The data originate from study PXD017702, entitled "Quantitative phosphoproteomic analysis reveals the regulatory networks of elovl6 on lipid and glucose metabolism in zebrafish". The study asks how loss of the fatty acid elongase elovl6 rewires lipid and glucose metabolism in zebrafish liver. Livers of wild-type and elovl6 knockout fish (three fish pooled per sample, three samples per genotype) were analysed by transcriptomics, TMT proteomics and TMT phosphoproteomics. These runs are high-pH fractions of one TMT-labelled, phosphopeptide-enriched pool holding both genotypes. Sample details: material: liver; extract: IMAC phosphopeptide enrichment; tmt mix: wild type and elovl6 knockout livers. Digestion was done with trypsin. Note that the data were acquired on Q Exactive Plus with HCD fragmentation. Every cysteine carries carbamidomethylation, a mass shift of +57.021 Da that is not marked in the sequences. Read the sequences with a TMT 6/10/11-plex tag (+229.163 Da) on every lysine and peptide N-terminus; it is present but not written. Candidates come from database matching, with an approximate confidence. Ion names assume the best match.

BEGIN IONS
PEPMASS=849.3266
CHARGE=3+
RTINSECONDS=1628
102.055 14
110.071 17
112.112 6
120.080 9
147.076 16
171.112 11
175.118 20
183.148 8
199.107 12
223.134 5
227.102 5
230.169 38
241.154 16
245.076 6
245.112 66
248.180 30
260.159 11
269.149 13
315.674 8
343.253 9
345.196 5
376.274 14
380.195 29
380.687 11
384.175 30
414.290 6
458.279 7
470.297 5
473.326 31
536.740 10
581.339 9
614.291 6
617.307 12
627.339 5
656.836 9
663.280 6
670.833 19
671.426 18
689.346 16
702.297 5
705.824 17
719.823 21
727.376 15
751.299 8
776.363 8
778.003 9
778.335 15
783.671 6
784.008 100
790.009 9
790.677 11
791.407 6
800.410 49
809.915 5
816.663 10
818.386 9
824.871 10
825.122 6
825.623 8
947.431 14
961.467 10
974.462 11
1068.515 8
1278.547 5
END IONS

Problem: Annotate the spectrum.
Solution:
102.055 imm. E
120.080 imm. F
175.118 y1
223.134 y4 2+
230.169 intact tag
315.674 y6 2+
343.253 b1
380.195 y7 2+
414.290 b2
536.740 y10-H3PO4 2+
689.346 b4
816.663 precursor-H3PO4 3+
818.386 b5
947.431 b6
1278.547 b9-H3PO4

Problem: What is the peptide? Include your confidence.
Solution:
1) IACDEEFS[+79.9663]DS[+79.9663]EDEGQGGRR (confidence 99%)